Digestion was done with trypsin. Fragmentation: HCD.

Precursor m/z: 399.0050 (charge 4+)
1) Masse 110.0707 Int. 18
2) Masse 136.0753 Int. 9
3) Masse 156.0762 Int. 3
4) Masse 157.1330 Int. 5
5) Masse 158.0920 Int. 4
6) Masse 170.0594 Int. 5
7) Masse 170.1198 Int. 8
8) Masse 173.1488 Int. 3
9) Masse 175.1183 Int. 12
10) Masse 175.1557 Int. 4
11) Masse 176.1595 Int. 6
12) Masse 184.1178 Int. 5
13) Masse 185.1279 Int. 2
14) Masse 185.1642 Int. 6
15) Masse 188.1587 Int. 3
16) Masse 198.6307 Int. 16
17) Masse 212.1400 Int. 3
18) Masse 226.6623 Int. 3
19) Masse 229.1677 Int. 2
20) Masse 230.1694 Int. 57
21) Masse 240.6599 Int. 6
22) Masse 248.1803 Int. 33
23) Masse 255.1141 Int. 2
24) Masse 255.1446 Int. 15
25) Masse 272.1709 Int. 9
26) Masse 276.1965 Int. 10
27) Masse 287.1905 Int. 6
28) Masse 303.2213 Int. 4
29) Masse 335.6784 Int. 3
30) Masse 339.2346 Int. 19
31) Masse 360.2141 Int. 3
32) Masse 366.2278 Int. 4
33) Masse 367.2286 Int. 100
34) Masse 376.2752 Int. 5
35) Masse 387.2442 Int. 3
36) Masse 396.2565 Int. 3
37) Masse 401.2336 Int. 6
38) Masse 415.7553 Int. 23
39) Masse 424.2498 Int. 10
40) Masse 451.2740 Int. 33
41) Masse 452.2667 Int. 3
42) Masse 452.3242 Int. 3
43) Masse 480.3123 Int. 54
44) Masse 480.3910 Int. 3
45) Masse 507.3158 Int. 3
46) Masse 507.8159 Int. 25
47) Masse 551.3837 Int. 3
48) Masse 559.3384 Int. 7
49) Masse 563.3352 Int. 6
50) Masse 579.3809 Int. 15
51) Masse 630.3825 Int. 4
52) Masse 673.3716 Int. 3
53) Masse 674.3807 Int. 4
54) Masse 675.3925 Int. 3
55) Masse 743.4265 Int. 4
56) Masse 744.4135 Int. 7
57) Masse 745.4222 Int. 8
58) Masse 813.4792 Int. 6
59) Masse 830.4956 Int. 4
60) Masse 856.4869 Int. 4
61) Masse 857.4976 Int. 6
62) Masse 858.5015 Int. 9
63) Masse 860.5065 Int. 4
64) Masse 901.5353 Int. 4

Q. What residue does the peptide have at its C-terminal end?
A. R = arginine.

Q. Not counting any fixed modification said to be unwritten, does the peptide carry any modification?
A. Yes, the peptide is modified: a TMT 6/10/11-plex tag on the N-terminus and a TMT 6/10/11-plex tag on K9.

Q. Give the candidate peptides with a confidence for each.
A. (+229.16)-HLVLAGGSK(+229.16)PR (confidence 99%)

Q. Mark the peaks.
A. imm(H) = 110.0707, internal LA-28 = 157.1330, y(1)-17 = 158.0920, y(1) = 175.1183, b(1)(2+) = 184.1178, internal LA = 185.1279, intact tag = 230.1694, b(2)(2+) = 240.6599, y(2)-17 = 255.1446, y(2) = 272.1709, a(1) = 339.2346, b(1) = 367.2286, y(5)(2+) = 387.2442, y(6)(2+) = 415.7553, y(7)(2+) = 451.2740, b(2) = 480.3123, y(8)(2+) = 507.8159, a(3) = 551.3837, internal GGSK(+229.16) = 559.3384, b(3) = 579.3809, y(6)-17 = 813.4792, y(6) = 830.4956, y(7) = 901.5353

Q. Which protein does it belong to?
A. Transcription elongation factor SPT5 (SUPT5H, O00267, Homo sapiens), residues 642 to 652; the same sequence is also encoded elsewhere (other genes: 1).

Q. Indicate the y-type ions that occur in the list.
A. y1, y2, y5, y6, y7 and y8.

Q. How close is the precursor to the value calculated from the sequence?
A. The m/z should be 399.0055 in theory, so the error is -1.2 ppm.

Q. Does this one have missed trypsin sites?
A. None were missed.